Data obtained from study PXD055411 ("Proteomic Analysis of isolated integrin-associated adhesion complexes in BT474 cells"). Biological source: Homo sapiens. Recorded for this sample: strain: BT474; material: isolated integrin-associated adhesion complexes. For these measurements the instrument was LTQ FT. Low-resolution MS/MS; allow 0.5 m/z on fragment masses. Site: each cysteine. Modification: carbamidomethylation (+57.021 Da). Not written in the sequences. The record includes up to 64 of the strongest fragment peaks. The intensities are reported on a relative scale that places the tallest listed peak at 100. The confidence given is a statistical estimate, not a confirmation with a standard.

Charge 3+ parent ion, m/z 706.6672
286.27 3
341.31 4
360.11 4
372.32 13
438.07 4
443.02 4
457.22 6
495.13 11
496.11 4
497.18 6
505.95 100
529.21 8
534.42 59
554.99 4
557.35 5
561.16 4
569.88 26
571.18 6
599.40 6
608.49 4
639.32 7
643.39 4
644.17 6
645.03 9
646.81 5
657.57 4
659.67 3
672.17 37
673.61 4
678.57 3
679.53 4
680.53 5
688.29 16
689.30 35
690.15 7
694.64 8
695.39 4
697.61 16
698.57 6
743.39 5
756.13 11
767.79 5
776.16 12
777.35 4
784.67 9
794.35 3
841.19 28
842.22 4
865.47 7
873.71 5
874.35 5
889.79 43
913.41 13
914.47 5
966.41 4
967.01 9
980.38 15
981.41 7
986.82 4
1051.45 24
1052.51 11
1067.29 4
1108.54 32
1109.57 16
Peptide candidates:
  GEPGPP[Oxidation]GPAGFAGPPGADGQPGAK[Oxidation]	about even
  GEPGP[Oxidation]PGPAGFAGPPGADGQPGAK[Oxidation]	less likely
  GEPGPPGP[Oxidation]AGFAGPPGADGQPGAK[Oxidation]	less likely
  GEP[Oxidation]GPPGPAGFAGPPGADGQPGAK[Oxidation]	less likely
Protein: Collagen alpha-1(I) chain (COL1A1, P02452); Residues: 803-826; Neutral mass: 2116.980 Da
Fragment ions for the leading candidate: 505.95 -> y11^2 | 534.42 -> y12^2 | 889.79 -> y20^2 | 672.17 -> y15^2 | 1108.54 -> b13 | 841.19 -> y19^2 | 569.88 -> y13^2 | 1051.45 -> b12 | 1109.57 -> b13 13C | 688.29 -> y7 | 980.38 -> b11 | 913.41 -> y10 | 756.13 -> y17^2 | 1052.51 -> b12 13C | 784.67 -> y18^2 | 981.41 -> b11 13C | 457.22 -> y10^2 | 966.41 -> y22^2